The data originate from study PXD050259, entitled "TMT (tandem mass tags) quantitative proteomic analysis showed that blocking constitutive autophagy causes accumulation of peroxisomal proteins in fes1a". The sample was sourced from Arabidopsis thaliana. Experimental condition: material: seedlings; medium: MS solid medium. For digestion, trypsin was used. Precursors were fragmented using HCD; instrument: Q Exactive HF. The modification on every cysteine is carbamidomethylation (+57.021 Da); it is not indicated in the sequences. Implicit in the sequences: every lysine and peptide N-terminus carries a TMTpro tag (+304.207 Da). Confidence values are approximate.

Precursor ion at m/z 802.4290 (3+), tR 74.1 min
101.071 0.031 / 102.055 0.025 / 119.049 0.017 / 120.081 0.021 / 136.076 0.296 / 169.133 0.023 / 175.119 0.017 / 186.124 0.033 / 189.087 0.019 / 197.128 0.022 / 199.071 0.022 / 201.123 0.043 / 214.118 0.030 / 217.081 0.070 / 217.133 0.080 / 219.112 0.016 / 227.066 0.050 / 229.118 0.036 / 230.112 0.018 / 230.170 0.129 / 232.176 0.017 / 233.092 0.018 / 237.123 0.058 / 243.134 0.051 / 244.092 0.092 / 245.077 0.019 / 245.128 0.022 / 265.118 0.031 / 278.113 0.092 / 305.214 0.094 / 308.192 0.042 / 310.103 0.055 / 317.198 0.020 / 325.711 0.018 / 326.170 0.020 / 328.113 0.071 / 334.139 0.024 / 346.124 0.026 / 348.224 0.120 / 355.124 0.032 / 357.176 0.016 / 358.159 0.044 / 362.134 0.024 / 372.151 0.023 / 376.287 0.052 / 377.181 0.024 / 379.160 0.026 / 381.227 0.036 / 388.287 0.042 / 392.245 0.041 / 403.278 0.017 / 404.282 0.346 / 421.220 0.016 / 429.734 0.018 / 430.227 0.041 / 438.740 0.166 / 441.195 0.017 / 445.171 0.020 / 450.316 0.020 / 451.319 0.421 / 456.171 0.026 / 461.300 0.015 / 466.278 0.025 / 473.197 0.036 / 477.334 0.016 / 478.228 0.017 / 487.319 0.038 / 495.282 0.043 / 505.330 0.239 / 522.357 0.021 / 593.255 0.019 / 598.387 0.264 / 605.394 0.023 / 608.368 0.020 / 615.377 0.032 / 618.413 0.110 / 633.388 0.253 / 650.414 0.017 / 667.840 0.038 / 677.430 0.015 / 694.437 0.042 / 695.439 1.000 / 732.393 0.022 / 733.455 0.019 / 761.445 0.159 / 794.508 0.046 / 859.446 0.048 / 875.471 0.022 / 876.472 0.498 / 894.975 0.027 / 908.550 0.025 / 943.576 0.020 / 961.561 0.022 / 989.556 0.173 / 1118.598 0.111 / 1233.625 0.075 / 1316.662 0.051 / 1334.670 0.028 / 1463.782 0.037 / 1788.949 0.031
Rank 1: VTQQDLEDTYNVPFK
Match probability: 90%
Alternatives: none in contention
Mods: only the fixed ones | Formula: C96[13C]14H171N21[15N]4O34 | Calculated monoisotopic mass: 2404.2771 Da | Matched intensity: 80% | Bond coverage: 14 of 14 | Measured neutral mass: 2404.265 Da
Fragment assignments:
| m/z | ion |
|---|---|
| 101.071 | immonium Q |
| 102.055 | immonium E |
| 120.081 | immonium F |
| 136.076 | immonium Y |
| 169.133 | internal VP-CO |
| 186.124 | internal NV-CO |
| 189.087 | internal DT-CO |
| 197.128 | internal VP |
| 199.071 | internal DT-H2O |
| 201.123 | internal DL-CO |
| 214.118 | internal NV |
| 217.081 | internal DT |
| 217.133 | internal PF-CO |
| 227.066 | internal ED-H2O |
| 229.118 | internal DL |
| 230.112 | internal TQ |
| 237.123 | internal TY-CO |
| 243.134 | internal LE |
| 244.092 | internal QD |
| 245.077 | internal ED |
| 245.128 | internal PF |
| 265.118 | internal TY |
| 278.113 | internal YN |
| 305.214 | cleaved tag |
| 328.113 | internal EDT-H2O |
| 346.124 | internal EDT |
| 348.224 | y3²⁺ |
| 357.176 | internal QDL |
| 358.159 | internal DLE |
| 372.151 | internal QQD |
| 376.287 | a1 |
| 377.181 | internal YNV |
| 379.160 | internal TYN |
| 404.282 | b1 |
| 451.319 | y1 |
| 473.197 | internal TQQD |
| 477.334 | a2 |
| 478.228 | internal TYNV |
| 487.319 | b2-H2O |
| 505.330 | b2 |
| 598.387 | y2 |
| 605.394 | a3 |
| 615.377 | b3-H2O |
| 633.388 | b3 |
| 677.430 | y3-H2O |
| 695.439 | y3 |
| 733.455 | a4 |
| 761.445 | b4 |
| 794.508 | y4 |
| 859.446 | b5-NH3 |
| 876.472 | b5 |
| 908.550 | y5 |
| 961.561 | a6 |
| 989.556 | b6 |
| 1118.598 | b7 |
| 1233.625 | b8 |
| 1316.662 | b9-H2O |
| 1334.670 | b9 |
Apparently also in the isolation window: SLLPVEPLVEECEKR (3+), giving y1 175.119, b3 618.413, b6 943.576, y9 1463.782, y12 1788.949